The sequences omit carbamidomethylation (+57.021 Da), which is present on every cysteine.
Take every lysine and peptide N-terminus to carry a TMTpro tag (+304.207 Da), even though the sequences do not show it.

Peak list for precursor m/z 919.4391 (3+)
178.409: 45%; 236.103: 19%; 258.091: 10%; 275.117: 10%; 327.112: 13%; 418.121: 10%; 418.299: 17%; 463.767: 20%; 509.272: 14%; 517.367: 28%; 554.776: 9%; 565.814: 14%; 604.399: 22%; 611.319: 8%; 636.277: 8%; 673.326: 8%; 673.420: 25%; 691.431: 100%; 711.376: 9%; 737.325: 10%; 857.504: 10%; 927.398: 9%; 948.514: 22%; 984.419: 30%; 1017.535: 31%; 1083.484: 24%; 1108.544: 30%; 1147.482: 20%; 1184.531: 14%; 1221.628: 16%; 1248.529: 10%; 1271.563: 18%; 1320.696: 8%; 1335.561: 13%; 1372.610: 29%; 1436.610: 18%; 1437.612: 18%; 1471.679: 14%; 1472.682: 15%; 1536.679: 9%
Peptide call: LVSSPCCIVTSTYGW[+3.9949]TANM[+15.9949]ER
How sure: highly likely
Next best: none
Formula: C110[13C]7H187N29[15N]2O39S3
Mass error: +0.5 ppm
Intensity explained: 72%
Backbone bonds with an ion: 15 of 20
Organism: Homo sapiens
Precursor neutral mass: 2755.295 Da
Fragment matches: 636.277 -> y5, 737.325 -> y6, 927.398 -> y7, 984.419 -> y8, 1147.482 -> y9, 1248.529 -> y10, 1335.561 -> y11, 1436.610 -> y12, 418.299 -> b1, 517.367 -> b2, 604.399 -> b3, 691.431 -> b4, 948.514 -> b6, 1108.544 -> b7, 1221.628 -> b8, 1320.696 -> b9, 673.326 -> y6-CH4SO, 1083.484 -> y9-CH4SO, 1184.531 -> y10-CH4SO, 1271.563 -> y11-CH4SO, 1372.610 -> y12-CH4SO, 1471.679 -> y13-CH4SO, 673.420 -> b4-H2O, 258.091 -> PC internal, 418.121 -> PCC internal, 1437.612 -> y12 13C, 1472.682 -> y13-CH4SO 13C

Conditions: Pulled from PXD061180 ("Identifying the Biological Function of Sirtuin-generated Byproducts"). The origin of the sample is Homo sapiens. Sample conditions: strain: HCT116; material: cell lysate; extract: soluble fraction after 48-58 °C heat gradient; multiplexed treatments: water control, O-acetyl-ADP-ribose, ADP-ribose, nicotinamide, NAD, AMP (1 mM each). The digest was prepared with trypsin. Acquired on Orbitrap Fusion Lumos with HCD.